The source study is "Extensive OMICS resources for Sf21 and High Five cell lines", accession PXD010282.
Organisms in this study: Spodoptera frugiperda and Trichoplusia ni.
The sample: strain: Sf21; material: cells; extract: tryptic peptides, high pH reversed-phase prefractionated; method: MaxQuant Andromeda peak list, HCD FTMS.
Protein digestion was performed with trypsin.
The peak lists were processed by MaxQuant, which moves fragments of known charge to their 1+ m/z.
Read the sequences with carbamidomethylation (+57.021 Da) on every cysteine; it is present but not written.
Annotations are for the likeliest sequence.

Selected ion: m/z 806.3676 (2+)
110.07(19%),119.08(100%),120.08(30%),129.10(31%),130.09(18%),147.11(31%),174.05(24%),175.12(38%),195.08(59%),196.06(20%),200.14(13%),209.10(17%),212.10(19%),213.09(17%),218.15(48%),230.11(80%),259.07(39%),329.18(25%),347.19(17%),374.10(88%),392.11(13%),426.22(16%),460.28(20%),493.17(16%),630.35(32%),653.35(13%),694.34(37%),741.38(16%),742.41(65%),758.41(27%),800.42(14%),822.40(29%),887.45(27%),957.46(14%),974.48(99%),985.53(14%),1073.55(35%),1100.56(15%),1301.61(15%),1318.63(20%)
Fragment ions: y(1) = 175.12, y(3) = 426.22, y(5) = 653.35, y(6) = 800.42, y(7) = 887.45, y(8) = 974.48, y(9) = 1073.55, b(3) = 392.11, y(8)-NH3 = 957.46, y(11)-NH3 = 1318.63, b(2)-CH4SO = 213.09, b(2)-H2O = 259.07, b(3)-H2O = 374.10, immonium H = 110.07, immonium F = 120.08
Peptide: EM[+15.9949]DFVSSFNINHR
Confidence: 99%
Also possible: none
Chemical formula: C69H102N20O23S | Share of listed intensity explained: 38% | Backbone bonds with an ion: 8 of 12 | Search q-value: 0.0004 | Taxon: Spodoptera frugiperda | Observed mass: 1610.721 Da | Stretches of unproven order: E1-D3, N9-I10, N11-H12